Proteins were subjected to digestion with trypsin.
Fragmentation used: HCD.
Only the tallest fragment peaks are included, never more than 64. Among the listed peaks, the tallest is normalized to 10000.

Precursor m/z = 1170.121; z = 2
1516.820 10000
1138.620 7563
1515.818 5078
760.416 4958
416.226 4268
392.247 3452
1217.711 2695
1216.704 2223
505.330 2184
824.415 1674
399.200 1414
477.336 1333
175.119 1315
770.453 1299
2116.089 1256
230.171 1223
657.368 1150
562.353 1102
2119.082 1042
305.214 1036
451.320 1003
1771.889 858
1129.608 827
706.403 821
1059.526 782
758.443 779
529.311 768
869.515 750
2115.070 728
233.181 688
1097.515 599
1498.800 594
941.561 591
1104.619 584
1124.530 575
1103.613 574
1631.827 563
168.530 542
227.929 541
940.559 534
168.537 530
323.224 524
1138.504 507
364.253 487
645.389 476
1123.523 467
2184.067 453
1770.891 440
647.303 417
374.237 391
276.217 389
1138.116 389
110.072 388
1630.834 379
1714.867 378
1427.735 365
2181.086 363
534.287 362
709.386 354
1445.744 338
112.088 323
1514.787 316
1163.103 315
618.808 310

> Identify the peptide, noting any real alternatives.
[+304.2071]-SIGM[+15.9949]DPSDIYAVIQIPGSR [very strong]

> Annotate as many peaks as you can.
1515.818 y14, 760.416 b5-CH4SO, 416.226 y4, 392.247 b1, 1217.711 y11 13C, 1216.704 y11, 505.330 b2, 824.415 b5, 399.200 y4-NH3, 477.336 a2, 175.119 y1, 770.453 y7, 657.368 y6, 562.353 b3, 305.214 whole tag, 1059.526 b8-CH4SO, 529.311 y5, 869.515 y8, 1498.800 y14-NH3, 941.561 y9 13C, 1104.619 y10 13C, 1124.530 b8 13C, 1103.613 y10, 1631.827 y15 13C, 940.559 y9, 364.253 a1, 645.389 b4-CH4SO, 1123.523 b8, 647.303 internal PSDIYA, 1138.116 p-CH4SO²⁺, 1630.834 y15, 709.386 b4, 112.088 immonium R-NH3

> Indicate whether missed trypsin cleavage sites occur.
No missed cleavages.

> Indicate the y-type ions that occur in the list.
y1, y4, y5, y6, y7, y8, y9, y10, y11, y14 and y15.

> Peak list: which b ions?
b1, b2, b3, b4, b5 and b8.

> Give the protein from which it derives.
Zinc finger CCHC domain-containing protein 3 (ZCCHC3, Q9NUD5, Homo sapiens), residues 192 to 210.